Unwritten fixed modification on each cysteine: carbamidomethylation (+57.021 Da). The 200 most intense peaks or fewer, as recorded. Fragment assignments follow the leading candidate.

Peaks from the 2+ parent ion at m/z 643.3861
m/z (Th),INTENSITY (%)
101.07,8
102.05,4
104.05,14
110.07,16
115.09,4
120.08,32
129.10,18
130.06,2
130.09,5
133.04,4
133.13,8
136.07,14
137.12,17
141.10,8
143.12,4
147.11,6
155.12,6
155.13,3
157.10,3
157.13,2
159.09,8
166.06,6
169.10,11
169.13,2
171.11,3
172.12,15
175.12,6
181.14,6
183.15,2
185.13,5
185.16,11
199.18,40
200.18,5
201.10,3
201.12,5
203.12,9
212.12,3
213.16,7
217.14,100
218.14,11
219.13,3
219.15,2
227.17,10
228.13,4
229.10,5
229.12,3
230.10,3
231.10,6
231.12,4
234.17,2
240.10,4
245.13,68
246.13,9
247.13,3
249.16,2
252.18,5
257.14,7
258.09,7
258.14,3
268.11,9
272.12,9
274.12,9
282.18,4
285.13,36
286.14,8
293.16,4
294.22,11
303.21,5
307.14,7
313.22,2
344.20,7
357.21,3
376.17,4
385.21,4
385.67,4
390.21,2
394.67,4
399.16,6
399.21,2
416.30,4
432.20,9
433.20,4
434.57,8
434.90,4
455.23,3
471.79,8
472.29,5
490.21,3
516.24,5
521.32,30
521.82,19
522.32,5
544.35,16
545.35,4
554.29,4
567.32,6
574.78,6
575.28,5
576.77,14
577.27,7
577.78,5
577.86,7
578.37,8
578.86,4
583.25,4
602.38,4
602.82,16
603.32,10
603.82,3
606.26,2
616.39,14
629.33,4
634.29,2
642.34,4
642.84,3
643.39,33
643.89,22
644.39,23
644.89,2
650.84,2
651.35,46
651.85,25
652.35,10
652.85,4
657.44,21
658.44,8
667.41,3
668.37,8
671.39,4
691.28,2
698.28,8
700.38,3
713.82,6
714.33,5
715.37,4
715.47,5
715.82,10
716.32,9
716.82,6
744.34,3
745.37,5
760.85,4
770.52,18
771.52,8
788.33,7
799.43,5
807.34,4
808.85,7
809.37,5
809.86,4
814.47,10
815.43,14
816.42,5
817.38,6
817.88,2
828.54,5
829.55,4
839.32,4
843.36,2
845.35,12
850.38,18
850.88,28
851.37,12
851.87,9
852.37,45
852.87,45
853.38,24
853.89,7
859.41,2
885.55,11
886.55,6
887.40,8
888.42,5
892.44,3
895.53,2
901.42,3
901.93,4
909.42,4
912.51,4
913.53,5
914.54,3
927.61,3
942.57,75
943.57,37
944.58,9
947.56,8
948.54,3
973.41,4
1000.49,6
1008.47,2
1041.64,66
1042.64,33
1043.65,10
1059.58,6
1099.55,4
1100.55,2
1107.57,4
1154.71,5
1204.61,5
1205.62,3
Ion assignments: Q immonium = 101.07 | M immonium = 104.05 | y1-H2O+ = 129.10 | y1-NH3+ = 130.09 | y1+ = 147.11 | a2+ = 217.14 | a2+ isotope = 218.14 | b2+ = 245.13 | internal VGD = 272.12 | internal GDI = 286.14 | y2+ = 303.21 | b3+ = 344.20 | internal LVGD = 385.21 | y3+ = 416.30 | y8++ = 471.79 | y8++ isotope = 472.29 | b5+ = 516.24 | y9++ = 521.32 | y9++ isotope = 521.82 | y9++ 2nd isotope = 522.32 | y4+ = 544.35 | y4+ isotope = 545.35 | y10++ = 577.86 | y10++ isotope = 578.37 | y10++ 2nd isotope = 578.86 | b6+ = 629.33 | prec++ = 643.39 | prec++ isotope = 643.89 | prec++ 2nd isotope = 644.39 | prec++ 3rd isotope = 644.89 | y5+ = 657.44 | y5+ isotope = 658.44 | y6+ = 770.52 | y6+ isotope = 771.52 | y7+ = 885.55 | y7+ isotope = 886.55 | y8+ = 942.57 | y8+ isotope = 943.57 | y8+ 2nd isotope = 944.58 | y9+ = 1041.64 | y9+ isotope = 1042.64 | y9+ 2nd isotope = 1043.65 | y10+ = 1154.71
Call: MLVGDIIQIRK (confidence 0.99)
PTMs: none
Formula: C57H104N16O15S
Calculated monoisotopic mass: 1284.7588 Da
Explained intensity: 40%
Bonds covered: 10 of 10
From protein: Dedicator of cytokinesis protein 2 (DOCK2, Q92608)
Position in protein: 385-395
Taxon: Homo sapiens
Precursor neutral mass: 1284.758 Da
Residues whose order the peaks leave open: none

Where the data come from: This one is from Homo sapiens. Sample details: extract: whole proteome; method: triplex SILAC (light/medium/heavy), basic reversed-phase fractionation, Q Exactive; silac mix: light lenalidomide 1 uM, medium lenalidomide 10 uM, heavy DMSO; fraction: 21. Enzyme: trypsin. Acquired with HCD fragmentation.